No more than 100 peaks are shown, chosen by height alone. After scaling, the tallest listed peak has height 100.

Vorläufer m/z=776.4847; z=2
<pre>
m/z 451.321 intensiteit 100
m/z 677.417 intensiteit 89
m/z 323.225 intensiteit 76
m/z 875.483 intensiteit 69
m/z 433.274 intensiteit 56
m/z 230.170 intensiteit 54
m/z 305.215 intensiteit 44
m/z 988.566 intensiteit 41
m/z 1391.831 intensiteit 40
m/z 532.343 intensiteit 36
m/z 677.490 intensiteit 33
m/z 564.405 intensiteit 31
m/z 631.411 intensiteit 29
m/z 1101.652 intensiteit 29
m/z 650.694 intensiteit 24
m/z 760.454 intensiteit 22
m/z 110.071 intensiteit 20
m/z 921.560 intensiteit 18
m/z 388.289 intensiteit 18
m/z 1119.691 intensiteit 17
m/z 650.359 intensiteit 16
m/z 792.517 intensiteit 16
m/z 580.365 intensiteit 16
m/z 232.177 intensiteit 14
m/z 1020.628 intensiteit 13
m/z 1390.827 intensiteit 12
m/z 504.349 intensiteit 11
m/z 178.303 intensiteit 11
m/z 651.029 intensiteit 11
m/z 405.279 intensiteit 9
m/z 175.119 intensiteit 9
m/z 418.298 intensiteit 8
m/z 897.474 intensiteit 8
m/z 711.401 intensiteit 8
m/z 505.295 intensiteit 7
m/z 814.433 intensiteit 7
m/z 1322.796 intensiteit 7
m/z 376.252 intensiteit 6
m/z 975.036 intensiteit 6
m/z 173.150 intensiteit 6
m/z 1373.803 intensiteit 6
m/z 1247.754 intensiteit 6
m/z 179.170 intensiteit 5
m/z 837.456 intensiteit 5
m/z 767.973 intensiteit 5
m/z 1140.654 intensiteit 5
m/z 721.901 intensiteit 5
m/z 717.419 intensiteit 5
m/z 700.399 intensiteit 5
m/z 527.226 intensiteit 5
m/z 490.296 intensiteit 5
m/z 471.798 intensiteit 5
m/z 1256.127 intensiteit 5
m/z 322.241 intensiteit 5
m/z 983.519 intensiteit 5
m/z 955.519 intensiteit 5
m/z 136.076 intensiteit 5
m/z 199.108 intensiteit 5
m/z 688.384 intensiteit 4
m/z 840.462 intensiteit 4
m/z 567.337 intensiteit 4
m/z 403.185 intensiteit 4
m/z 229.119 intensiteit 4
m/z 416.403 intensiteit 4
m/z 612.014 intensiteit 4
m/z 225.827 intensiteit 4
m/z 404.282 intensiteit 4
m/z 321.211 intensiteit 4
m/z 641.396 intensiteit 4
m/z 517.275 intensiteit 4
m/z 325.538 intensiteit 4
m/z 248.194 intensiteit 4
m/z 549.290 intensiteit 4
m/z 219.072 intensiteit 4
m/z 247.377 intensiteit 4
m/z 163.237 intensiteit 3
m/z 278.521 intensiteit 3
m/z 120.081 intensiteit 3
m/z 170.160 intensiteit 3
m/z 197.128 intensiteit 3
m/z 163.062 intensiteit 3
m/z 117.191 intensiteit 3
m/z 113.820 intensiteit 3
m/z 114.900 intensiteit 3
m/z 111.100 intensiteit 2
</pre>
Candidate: (tmtpro)-QVVEDLLK(tmtpro) (very strong, 99%)
Modifications: a TMTpro tag on the N-terminus and a TMTpro tag on K8 | Mass error: +1.3 ppm | Matched intensity: 47% | Source protein: Oxysterol-binding protein-related protein 1 (Osbpl1a, Q91XL9) | Residues: 62-69
Explained peaks: 451.321 is y1 +K(tmtpro), 564.405 is y2 +L, 677.490 is y3 +L, 792.517 is y4 +D, 921.560 is y5 +E, 1020.628 is y6 +V, 1119.691 is y7 +V, 433.274 is b1 +(tmtpro)-Q, 532.343 is b2 +V, 631.411 is b3 +V, 760.454 is b4 +E, 875.483 is b5 +D, 988.566 is b6 +L, 1101.652 is b7 +L, 405.279 is a1, 504.349 is a2, 767.973 is prec-NH3++, 229.119 is internal VE, 305.215 is intact tag

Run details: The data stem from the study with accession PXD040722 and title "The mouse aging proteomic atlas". Organism: Mus musculus. Digestion enzyme: trypsin. The mass spectrometer used for acquisition was Orbitrap Fusion Lumos.